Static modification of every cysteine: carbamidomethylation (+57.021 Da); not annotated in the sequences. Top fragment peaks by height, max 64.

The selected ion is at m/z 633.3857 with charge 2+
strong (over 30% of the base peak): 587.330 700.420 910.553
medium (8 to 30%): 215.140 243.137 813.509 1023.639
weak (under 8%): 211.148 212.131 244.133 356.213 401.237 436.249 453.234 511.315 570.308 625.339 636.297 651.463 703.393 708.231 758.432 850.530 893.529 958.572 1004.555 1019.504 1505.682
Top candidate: ELLPLIGQNLR
ID confidence: 0.99
Competing matches: none
Mods: none
Monoisotopic mass: 1264.7503 Da
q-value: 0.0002
Neutral mass: 1264.757 Da
Order not fixed by the main ion series: E1-L2, G7-R11
What each peak is: {"910.553": "y8", "587.330": "y5", "700.420": "y6", "813.509": "y7", "243.137": "b2", "215.140": "a2", "1023.639": "y9", "893.529": "y8-NH3", "570.308": "y5-NH3"}

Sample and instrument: Organism: Xenopus laevis. Sample details: material: chromatin immunoprecipitate from sperm nuclei replicated in egg extract; extract: formaldehyde cross-linked chromatin immunoprecipitation, in-gel tryptic digest. Enzymatic digestion was performed using trypsin. Tandem mass spectra were obtained on TripleTOF 4600.